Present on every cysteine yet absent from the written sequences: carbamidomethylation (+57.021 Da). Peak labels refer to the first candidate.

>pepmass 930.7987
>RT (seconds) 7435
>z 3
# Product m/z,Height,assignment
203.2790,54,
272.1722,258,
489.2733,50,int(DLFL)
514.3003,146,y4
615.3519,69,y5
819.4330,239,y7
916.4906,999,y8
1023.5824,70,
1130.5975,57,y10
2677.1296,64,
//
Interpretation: LGEEGVDLFLVDSTNADVPGFTPLER (low)
Precursor neutral mass: 2789.374 Da

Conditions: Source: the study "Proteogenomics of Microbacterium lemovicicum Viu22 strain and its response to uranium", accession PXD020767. Sampled organism(s): Microbacterium sp. LEw-1055. The sample was digested using trypsin. The instrument in this experiment was Q Exactive HF.